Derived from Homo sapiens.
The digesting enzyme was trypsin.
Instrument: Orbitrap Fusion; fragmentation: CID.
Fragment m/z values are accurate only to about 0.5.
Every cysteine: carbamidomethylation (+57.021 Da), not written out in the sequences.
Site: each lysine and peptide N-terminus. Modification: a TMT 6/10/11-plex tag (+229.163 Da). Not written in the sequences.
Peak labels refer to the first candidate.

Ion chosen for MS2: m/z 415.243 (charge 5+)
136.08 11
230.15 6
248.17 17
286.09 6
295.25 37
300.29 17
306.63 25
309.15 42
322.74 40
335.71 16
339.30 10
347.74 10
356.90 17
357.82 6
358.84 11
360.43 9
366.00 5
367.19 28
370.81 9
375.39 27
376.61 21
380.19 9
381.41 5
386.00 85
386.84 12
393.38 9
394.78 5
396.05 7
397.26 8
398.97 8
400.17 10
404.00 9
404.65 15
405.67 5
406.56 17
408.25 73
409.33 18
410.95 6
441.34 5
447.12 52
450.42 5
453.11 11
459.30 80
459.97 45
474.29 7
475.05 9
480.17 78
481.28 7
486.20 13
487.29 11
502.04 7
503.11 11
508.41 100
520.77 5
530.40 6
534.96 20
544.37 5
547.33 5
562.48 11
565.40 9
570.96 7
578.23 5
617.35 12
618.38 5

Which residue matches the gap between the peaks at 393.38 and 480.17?
With a residue mass of 87.03, serine (S) matches the gap of 86.79.

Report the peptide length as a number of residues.
12 residues in total.

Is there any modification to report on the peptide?
None to report.

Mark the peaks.
136.08: Imm-Y, 309.15: b3(2+), 358.84: b4(2+), 386.00: b8(3+), 393.38: b1, 459.30: y4(2+), 480.17: b2, 481.28: b2 M+1, 534.96: b7(2+), 617.35: b3, 618.38: b3 M+1

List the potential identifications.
{"YSHVSQHSPSKK": "secure"}

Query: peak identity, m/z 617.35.
That peak, m/z 617.35, is b3: the first 3 residues (YSH), charge 1+.

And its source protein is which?
Protein RRP5 homolog (PDCD11, Q14690), residues 1353 to 1364.

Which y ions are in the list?
y4.